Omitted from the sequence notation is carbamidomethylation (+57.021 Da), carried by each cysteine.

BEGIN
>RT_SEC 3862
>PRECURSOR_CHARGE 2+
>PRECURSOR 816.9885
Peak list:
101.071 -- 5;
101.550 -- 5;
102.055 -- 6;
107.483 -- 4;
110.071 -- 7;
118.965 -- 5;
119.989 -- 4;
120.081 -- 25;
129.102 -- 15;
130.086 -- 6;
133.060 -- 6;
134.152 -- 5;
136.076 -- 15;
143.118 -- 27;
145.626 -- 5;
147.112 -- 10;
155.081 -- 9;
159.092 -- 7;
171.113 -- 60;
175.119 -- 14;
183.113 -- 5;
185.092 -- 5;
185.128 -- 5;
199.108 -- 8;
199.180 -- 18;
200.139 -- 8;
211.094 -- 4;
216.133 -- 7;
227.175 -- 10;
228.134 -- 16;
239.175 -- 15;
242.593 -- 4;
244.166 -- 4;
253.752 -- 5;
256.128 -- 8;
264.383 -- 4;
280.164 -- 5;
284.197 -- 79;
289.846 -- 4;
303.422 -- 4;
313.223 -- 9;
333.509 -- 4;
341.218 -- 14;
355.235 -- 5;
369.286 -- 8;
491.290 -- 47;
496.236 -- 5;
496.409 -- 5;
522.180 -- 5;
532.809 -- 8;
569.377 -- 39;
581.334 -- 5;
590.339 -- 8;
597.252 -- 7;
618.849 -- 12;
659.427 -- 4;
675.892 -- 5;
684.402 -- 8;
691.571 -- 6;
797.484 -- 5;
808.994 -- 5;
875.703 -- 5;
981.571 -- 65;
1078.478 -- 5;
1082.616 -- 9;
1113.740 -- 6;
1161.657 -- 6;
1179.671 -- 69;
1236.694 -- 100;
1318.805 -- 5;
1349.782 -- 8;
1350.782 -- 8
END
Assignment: AVLIGPTPSLDAPLLR 0.99
Chemical formula: C75H129N19O21
Explained intensity: 66%
Cleavages seen: 10 of 15
Precursor neutral mass: 1631.962 Da
Residues whose order the peaks leave open: A1-V2, P8-S9, A12-L15
Fragment assignments: 143.118 [a2+] | 155.081 [internal GP] | 171.113 [b2+] | 175.119 [y1+] | 185.092 [internal PS] | 199.108 [internal PT] | 199.180 [internal LI-CO] | 227.175 [internal LI] | 256.128 [internal GPT] | 284.197 [b3+] | 491.290 [y9++] | 532.809 [y10-H2O++] | 569.377 [y5+] | 581.334 [y11-H2O++] | 590.339 [y11++] | 618.849 [y12++] | 684.402 [y6+] | 797.484 [y7+] | 981.571 [y9+] | 1082.616 [y10+] | 1161.657 [y11-H2O+] | 1179.671 [y11+] | 1236.694 [y12+] | 1349.782 [y13+] | 1350.782 [y13+ isotope]

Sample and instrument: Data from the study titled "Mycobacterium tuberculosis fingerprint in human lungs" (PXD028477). Species in the dataset: Homo sapiens and Mycobacterium tuberculosis H37Rv. Conditions of this sample: material: exhaled breath condensate; extract: total protein, trypsin digest. Cleavage enzyme: trypsin. Spectra were acquired on Q Exactive HF-X.